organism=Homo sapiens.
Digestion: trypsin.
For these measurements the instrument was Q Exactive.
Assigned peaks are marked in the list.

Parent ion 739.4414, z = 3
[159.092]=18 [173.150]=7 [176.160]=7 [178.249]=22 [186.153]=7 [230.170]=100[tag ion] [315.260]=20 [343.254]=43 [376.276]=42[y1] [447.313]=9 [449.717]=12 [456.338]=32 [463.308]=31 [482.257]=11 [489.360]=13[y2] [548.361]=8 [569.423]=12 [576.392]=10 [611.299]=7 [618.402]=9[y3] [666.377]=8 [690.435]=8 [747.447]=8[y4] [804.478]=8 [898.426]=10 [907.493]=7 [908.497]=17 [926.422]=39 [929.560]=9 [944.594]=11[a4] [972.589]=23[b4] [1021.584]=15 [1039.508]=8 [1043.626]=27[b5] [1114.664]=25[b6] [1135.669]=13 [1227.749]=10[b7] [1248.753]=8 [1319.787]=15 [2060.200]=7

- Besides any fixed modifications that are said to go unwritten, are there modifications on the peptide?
  Yes, the peptide has a TMT 6/10/11-plex tag on the N-terminus, a TMT 6/10/11-plex tag on K1 and a TMT 6/10/11-plex tag on K13.

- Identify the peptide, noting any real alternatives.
  #1 [TMT6plex]-K[TMT6plex]QQEAALELEELK[TMT6plex] [near certain, 98%]